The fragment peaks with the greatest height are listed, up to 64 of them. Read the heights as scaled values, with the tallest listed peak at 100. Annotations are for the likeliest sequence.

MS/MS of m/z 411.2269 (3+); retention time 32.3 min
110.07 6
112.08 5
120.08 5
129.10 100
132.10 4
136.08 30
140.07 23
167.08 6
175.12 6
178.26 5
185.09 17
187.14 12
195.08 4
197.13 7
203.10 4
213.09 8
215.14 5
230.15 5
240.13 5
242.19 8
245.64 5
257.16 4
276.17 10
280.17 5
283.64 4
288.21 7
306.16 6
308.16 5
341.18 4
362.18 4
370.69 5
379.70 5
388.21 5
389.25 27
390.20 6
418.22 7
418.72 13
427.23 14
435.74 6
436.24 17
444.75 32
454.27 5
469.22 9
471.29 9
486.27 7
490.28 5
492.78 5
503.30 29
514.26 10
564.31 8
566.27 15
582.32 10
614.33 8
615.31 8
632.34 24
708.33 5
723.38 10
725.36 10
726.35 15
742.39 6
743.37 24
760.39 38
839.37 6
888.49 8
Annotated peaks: 132.10 -> y1 +L, 288.21 -> y2 +R, 389.25 -> y3 +T, 503.30 -> y4 +N, 632.34 -> y5 +E, 760.39 -> y6 +Q, 888.49 -> y7 +K, 444.75 -> y7(2+), 486.27 -> y4-NH3, 614.33 -> y5-H2O, 615.31 -> y5-NH3, 308.16 -> y5-NH3(2+), 742.39 -> y6-H2O, 743.37 -> y6-NH3, 435.74 -> y7-H2O(2+), 436.24 -> y7-NH3(2+), 492.78 -> y8-NH3(2+), 213.09 -> b2-H2O, 454.27 -> b4-H2O, 582.32 -> b5-H2O, 203.10 -> a2, 471.29 -> TIKQ internal
First choice: ETIKQENTRL
Conf.: 99%
Modifications: none
Elemental formula: C51H90N16O19
Share of listed intensity explained: 40%
Bond coverage: 7 of 9
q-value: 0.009
From protein: Kinetochore protein NDC80 homolog (NDC80, O14777)
Location: 343-352
Observed mass: 1230.659 Da

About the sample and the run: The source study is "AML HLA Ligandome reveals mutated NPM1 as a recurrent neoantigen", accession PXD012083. Species: Homo sapiens. Recorded for this sample: clinical group: acute myeloid leukemia; extract: HLA-bound peptides (immunoprecipitation). The analysis was done without digesting the sample with a protease. Which fragmentation method? HCD.